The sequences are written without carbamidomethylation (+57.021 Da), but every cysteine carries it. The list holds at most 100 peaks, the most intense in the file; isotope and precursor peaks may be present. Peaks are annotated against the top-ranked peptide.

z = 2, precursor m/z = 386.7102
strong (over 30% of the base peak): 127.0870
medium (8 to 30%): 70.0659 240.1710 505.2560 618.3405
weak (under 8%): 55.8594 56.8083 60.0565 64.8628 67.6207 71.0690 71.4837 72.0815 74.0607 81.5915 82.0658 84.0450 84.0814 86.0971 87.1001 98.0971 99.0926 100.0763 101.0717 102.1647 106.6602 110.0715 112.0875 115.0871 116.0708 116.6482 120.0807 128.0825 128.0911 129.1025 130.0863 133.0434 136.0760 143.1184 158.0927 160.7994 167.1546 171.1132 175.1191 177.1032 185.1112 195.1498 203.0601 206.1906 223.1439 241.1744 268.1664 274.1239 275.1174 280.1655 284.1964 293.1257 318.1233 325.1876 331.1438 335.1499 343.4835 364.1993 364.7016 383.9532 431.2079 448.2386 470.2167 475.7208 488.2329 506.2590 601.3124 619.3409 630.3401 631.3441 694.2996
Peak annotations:
y1	175.1191
y3	448.2386
y4	505.2560
b2	171.1132
b3	268.1664
b4	325.1876
y1-NH3	158.0927
y3-NH3	431.2079
y4-NH3	488.2329
a2	143.1184
a3	240.1710
int. GCL	331.1438
P immonium	70.0659
L/I immonium	86.0971
R-NH3 immonium	112.0875
C(cam) immonium	133.0434
P immonium isotope	71.0690
L/I immonium isotope	87.1001
a3 isotope	241.1744
y4 isotope	506.2590
Leading candidate: LGPGCLR, 98%
Mods: only the fixed ones
Molecular formula: C32H57N11O9S
Error: -0.4 ppm
Explained intensity: 32%
Bonds covered: 4 of 6
Protein match: Protocadherin alpha-C2 (PCDHAC2, Q9Y5I4)
Residues: 72-78
Organism: Homo sapiens
Observed mass: 771.406 Da

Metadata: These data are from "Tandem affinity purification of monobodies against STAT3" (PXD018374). The sample originates from Homo sapiens. Spectra from Q Exactive.